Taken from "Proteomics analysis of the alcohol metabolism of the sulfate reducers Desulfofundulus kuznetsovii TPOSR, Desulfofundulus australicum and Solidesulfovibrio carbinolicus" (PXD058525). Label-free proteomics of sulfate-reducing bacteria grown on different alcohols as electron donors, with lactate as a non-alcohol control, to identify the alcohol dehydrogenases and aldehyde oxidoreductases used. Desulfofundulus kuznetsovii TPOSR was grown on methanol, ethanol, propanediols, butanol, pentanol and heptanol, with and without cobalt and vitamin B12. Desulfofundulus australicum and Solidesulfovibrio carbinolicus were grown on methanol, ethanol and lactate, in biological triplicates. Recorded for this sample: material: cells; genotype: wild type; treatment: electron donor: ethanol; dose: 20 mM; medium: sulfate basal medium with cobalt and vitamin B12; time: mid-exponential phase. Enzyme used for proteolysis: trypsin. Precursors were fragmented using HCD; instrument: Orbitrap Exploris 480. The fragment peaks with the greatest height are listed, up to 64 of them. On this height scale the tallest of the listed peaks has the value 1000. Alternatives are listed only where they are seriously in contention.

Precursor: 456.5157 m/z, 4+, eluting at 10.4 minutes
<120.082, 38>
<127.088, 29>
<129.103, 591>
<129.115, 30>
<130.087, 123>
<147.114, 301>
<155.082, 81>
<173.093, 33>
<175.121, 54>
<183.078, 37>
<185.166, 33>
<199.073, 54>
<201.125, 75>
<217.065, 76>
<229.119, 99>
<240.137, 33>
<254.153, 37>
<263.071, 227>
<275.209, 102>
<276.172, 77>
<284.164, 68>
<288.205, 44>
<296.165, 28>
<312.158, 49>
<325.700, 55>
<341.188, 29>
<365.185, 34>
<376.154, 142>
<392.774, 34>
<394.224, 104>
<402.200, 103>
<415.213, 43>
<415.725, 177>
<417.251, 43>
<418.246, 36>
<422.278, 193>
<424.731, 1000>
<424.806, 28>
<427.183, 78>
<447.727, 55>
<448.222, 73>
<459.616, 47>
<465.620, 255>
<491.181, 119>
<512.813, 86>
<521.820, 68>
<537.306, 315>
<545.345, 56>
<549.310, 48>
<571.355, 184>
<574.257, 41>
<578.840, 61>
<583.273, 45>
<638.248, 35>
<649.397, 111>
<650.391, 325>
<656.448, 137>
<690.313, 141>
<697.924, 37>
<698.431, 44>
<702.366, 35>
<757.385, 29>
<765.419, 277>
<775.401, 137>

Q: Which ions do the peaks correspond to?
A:
y1 147.114
y2 275.209
y6 656.448
y7²⁺ 392.774
y9²⁺ 521.820
y10²⁺ 571.355
y12²⁺ 649.397
y13²⁺ 697.924
y13³⁺ 465.620
b6 583.273
y1-H2O 129.103
y1-NH3 130.087
y9-H2O²⁺ 512.813
b2-H2O 183.078
b3-H2O 296.165
a2 173.093
y13²⁺ isotope 698.431

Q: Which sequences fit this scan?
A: EALDPGVVEEKPVKGKK - confident
Further peaks fit a co-eluting peptide: M(+15.99)DIDFKK (2+), giving b2 263.071, b3 376.154, y3 422.278, b4 491.181, y4 537.306, b5 638.248, y5 650.391, y6 765.419